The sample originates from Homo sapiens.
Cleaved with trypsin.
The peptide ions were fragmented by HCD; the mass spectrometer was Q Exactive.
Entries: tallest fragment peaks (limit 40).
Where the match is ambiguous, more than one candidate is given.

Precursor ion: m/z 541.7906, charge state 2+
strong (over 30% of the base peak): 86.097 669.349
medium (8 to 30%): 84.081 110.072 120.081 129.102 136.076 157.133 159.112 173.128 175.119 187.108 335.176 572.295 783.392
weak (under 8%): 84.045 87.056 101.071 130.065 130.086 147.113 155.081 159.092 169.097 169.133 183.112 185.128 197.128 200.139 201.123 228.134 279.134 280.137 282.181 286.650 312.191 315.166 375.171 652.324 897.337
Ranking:
1. VSLNPPWNR (99%)
Mods: none
Elemental formula: C49H75N15O13
Mass error: -0.2 ppm
Share of listed intensity explained: 66%
Protein's organism: Homo sapiens
Neutral mass: 1081.567 Da
Order not shown by the fragments: V1-S2, P6-N8
Peaks accounted for: Imm-L/I = 86.097 | Imm-N = 87.056 | Imm-W = 159.092 | a2 = 159.112 | b2-H2O = 169.097 | int. SL-CO = 173.128 | y1 = 175.119 | int. SL-H2O = 183.112 | b2 = 187.108 | int. LN-CO = 200.139 | int. SL = 201.123 | int. LN = 228.134 | b3-H2O = 282.181 | y4^2 = 286.650 | int. SLN = 315.166 | y5^2 = 335.176 | y4 = 572.295 | y5-NH3 = 652.324 | y5 = 669.349 | y6 = 783.392